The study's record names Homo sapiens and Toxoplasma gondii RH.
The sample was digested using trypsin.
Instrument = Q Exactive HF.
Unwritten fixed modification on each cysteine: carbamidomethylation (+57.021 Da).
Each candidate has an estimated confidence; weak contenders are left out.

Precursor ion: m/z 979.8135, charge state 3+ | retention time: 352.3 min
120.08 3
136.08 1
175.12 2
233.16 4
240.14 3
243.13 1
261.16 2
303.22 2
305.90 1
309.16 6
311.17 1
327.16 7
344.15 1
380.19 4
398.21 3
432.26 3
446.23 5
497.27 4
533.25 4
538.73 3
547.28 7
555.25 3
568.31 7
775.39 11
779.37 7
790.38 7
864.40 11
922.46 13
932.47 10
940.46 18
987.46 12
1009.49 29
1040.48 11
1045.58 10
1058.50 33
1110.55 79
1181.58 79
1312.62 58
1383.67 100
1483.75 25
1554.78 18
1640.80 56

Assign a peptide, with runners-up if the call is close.
* FLGQGSAYYAPAASAVAMATSFLN[+0.9840]DEKR	0.95

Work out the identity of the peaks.
120.08 (imm F), 136.08 (imm Y), 175.12 (y1), 233.16 (a2), 240.14 (int(APA)), 261.16 (b2), 303.22 (y2), 398.21 (int(PAASA)), 432.26 (y3), 547.28 (y4), 775.39 (y6), 922.46 (y7), 940.46 (y18²⁺), 987.46 (b9), 1009.49 (y8), 1040.48 (b10-H2O), 1058.50 (b10), 1110.55 (y9), 1181.58 (y10), 1312.62 (y11), 1383.67 (y12), 1554.78 (b16), 1640.80 (y15)

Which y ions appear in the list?
y1, y2, y3, y4, y6, y7, y8, y9, y10, y11, y12, y15 and y18.

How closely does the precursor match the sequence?
The m/z calculates to 979.8078, so the error is +5.9 ppm.

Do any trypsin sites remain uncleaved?
The enzyme failed to cut after K27, giving a count of 1.